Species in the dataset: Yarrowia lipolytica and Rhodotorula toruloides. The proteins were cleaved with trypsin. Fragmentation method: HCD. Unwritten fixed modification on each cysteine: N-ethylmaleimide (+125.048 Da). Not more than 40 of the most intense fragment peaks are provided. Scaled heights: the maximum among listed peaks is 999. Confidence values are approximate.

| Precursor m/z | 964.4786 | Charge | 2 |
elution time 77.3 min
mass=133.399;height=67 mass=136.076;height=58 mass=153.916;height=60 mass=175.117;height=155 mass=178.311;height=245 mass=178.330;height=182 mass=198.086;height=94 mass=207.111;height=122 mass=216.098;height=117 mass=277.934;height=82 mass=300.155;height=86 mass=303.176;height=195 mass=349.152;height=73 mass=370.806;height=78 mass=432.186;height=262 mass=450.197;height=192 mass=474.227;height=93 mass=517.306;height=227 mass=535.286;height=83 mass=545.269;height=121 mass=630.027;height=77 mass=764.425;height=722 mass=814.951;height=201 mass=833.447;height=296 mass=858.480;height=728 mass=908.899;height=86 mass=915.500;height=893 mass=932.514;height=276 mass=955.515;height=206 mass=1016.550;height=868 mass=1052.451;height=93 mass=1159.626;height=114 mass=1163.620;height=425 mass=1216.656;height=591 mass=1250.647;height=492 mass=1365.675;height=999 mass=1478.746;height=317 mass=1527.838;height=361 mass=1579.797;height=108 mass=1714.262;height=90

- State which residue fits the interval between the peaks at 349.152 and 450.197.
  That is a gap of 101.045, so it matches threonine (T) (residue mass 101.048).

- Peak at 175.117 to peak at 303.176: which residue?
  Gap of 128.059 observed, consistent with residue mass 128.059 for glutamine (Q).

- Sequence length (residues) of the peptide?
  The peptide is 17 residues long.

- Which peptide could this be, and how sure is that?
  AYNTLDSFTGPPFTIQR
Estimated confidence: 99%

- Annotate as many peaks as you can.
  y12 at 1365.675; y8 at 915.500; y9 at 1016.550; y7 at 858.480; y11 at 1250.647; y10 at 1163.620; y13 at 1478.746; b4-H2O at 432.186; y4 at 517.306; y2 at 303.176; b4 at 450.197; y1 at 175.117; a2 at 207.111; b5-H2O at 545.269; internal NT at 216.098; y14 at 1579.797; internal NT-H2O at 198.086; b3 at 349.152; immonium Y at 136.076